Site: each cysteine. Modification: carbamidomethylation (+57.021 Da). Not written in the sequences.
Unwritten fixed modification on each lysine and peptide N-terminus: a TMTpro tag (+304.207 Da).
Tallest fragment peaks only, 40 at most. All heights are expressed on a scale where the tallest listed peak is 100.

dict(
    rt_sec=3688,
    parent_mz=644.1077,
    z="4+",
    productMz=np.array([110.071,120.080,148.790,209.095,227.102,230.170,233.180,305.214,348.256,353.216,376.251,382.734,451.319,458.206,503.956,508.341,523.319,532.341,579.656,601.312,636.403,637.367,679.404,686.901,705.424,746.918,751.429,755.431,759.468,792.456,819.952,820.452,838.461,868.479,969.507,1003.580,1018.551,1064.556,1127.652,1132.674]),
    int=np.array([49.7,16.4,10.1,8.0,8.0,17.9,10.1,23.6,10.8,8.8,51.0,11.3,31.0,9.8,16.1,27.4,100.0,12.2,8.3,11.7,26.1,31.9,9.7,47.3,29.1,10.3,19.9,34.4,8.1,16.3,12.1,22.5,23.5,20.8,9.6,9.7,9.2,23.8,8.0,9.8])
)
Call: AFLS[Formyl]SPEHVNRPINGNGK, 55% or AFLSS[Formyl]PEHVNRPINGNGK, 35%
Measured neutral mass: 2572.402 Da
Marked peaks for the leading candidate: 451.319 is y1+, 508.341 is y2+, 679.404 is y4+, 1003.580 is y7+, 637.367 is y9++, 686.901 is y10++, 755.431 is y11++, 503.956 is y11+++, 819.952 is y12++, 868.479 is y13++, 969.507 is y15++, 376.251 is b1+, 523.319 is b2+, 636.403 is b3+, 751.429 is b4+, 838.461 is b5+, 1064.556 is b7+, 601.312 is b8++, 746.918 is y11-NH3++, 820.452 is b5-H2O+, 348.256 is a1+, 209.095 is int. PE-H2O, 227.102 is int. PE, 110.071 is immonium H, 120.080 is immonium F, 305.214 is intact tag

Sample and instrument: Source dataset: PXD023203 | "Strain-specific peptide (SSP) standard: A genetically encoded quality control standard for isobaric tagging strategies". The sample originates from Mus musculus. Recorded for this sample: material: liver; mixed channels: liver from 8 mouse strains (129S1/SvImJ, A/J, C57BL/6J, CAST/EiJ, NOD/ShiLtJ, NZO/HlLtJ, PWK/PhJ, WSB/EiJ). Proteolytic enzyme: trypsin. Measured on Orbitrap Eclipse (HCD).